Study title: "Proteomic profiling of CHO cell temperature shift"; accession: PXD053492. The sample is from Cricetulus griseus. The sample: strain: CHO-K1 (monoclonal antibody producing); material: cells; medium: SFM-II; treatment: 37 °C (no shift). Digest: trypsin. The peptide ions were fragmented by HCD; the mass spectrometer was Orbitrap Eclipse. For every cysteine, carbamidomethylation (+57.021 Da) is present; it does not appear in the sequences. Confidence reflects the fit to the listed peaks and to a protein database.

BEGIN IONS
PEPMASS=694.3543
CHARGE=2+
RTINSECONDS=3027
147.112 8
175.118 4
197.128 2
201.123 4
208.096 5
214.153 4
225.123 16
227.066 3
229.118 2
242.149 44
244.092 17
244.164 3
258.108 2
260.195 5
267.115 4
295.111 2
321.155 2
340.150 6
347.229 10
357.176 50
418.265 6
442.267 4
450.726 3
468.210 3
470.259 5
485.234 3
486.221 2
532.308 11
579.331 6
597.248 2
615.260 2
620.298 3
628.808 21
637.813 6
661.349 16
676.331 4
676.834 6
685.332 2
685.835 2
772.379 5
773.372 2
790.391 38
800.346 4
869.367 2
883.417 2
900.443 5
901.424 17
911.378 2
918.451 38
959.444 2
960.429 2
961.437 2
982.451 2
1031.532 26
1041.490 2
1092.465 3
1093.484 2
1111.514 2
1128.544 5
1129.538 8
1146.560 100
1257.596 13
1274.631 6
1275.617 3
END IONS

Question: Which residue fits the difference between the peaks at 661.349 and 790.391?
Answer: It works out to 129.042, which fits glutamate (E) (residue mass 129.043).

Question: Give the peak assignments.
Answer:
ion	m/z
y1 +K	147.112
y2 +L	260.195
y3 +S	347.229
y4 +A	418.265
y5 +N	532.308
y6 +E	661.349
y7 +E	790.391
y8 +Q	918.451
y9 +L	1031.532
y10 +D	1146.560
y11^2+ +Q	637.813
b2 +IQ	242.149
b3 +D	357.176
b4 +L	470.259
b9	1041.490
y7-H2O	772.379
y7-NH3	773.372
y8-H2O	900.443
y8-NH3	901.424
y8-H2O^2+	450.726
y10-H2O	1128.544
y10-NH3	1129.538
y11-NH3	1257.596
y11-H2O^2+	628.808
b2-NH3	225.123
b3-NH3	340.150
a2	214.153
a4	442.267
parent-NH3^2+	685.835
SL internal	201.123
DL internal	229.118
QD internal	244.092
QE internal	258.108
QDLQ internal	485.234
DLQE internal	486.221

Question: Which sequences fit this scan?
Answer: IQDLQEENASLK
Confidence: confident

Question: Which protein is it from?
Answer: Kinectin 1 (Ktn1, A0A8C2MDD5), residues 897 to 908; the same sequence is also encoded elsewhere (other genes: 1).

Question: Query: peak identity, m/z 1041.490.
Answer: The m/z 1041.490 peak is b9, meaning the first 9 residues (IQDLQEENA), charge 1+.